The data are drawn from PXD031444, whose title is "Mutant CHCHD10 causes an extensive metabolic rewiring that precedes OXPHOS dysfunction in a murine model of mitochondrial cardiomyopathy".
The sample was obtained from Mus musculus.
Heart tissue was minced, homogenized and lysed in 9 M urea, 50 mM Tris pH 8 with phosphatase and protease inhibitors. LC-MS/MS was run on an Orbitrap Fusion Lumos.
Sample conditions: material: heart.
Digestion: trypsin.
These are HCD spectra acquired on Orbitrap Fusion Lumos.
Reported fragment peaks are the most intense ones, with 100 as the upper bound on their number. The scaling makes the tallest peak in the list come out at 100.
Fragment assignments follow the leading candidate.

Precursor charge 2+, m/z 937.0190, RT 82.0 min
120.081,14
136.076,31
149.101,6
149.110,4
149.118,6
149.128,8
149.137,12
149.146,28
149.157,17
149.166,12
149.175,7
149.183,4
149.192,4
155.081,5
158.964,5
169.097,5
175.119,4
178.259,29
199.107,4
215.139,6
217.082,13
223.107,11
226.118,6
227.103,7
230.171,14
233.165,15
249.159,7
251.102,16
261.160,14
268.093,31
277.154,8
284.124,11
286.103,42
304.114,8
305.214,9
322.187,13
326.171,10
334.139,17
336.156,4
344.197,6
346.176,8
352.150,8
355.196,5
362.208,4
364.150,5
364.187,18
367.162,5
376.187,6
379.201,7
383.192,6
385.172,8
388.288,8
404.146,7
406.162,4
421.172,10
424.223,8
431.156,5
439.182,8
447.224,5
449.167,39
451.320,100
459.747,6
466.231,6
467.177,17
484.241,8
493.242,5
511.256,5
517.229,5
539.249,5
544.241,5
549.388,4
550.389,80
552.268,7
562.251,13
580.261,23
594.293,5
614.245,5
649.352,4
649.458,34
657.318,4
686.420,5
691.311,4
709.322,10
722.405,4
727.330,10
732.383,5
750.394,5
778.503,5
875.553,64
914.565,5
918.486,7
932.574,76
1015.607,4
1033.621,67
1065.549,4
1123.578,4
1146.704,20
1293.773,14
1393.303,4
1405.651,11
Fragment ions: Imm-F 120.081 | Imm-Y 136.076 | internal-GP 155.081 | internal-PE-CO 199.107 | internal-IT 215.139 | b2 217.082 | internal-SY-CO 223.107 | internal-PE 227.103 | internal-LF-CO 233.165 | internal-YL-CO 249.159 | internal-SY 251.102 | internal-LF 261.160 | internal-YL 277.154 | internal-GPE 284.124 | b3-H2O 286.103 | b3 304.114 | whole tag 305.214 | internal-PEV 326.171 | internal-TSY-H2O 334.139 | internal-FIT-H2O 344.197 | internal-SYL-H2O 346.176 | internal-TSY 352.150 | internal-FIT 362.208 | internal-SYL 364.187 | internal-GPEV 383.192 | internal-TGPE 385.172 | internal-YLF 424.223 | a4 439.182 | b4-H2O 449.167 | y1 451.320 | b4 467.177 | internal-SYLF 511.256 | y2 550.389 | a5 552.268 | b5-H2O 562.251 | b5 580.261 | y3 649.458 | b6-H2O 709.322 | b6 727.330 | y4 778.503 | y5 875.553 | y6-H2O 914.565 | y6 932.574 | y7-H2O 1015.607 | y7 1033.621 | y8 1146.704 | y9 1293.773
Rank 1: DTSYLFITGPEVVK(tmtpro) - almost certain
Modifications: a TMTpro tag on K14; Molecular formula: C81[13C]7H138N16[15N]2O26; Calculated mass: 1872.0205 Da; Share of listed intensity explained: 70%; Cleavages seen: 12 of 13; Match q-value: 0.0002; Protein match: Propionyl-CoA carboxylase beta chain, mitochondrial (Pccb, Q99MN9); Location: 221-234; Neutral mass: 1872.023 Da